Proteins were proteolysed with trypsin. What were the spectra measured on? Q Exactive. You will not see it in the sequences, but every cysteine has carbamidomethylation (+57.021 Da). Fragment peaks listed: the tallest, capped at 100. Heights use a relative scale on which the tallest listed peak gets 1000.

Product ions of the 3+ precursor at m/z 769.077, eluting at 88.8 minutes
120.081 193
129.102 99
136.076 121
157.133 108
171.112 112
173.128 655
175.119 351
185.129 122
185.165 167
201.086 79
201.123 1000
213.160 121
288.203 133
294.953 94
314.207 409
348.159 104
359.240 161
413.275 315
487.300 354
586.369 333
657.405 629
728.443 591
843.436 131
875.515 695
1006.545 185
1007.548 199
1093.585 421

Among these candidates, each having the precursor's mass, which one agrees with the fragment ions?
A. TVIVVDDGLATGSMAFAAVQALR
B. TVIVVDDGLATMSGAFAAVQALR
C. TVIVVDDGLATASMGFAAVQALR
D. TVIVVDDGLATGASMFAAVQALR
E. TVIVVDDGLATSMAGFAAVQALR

TVIVVDDGLATGASMFAAVQALR, listed as D.

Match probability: 0.99
Annotation: y1 at 175.119; y2 at 288.203; y3 at 359.240; y4 at 487.300; y5 at 586.369; y6 at 657.405; y7 at 728.443; y8 at 875.515; y9 at 1006.545; y10 at 1093.585; b2 at 201.123; b3 at 314.207; b4 at 413.275; a2 at 173.128; internal-LA-28 at 157.133; internal-GL at 171.112; internal-LA at 185.129; internal-VI-28 at 185.165; internal-VI at 213.160; imm F at 120.081; y9 M+1 at 1007.548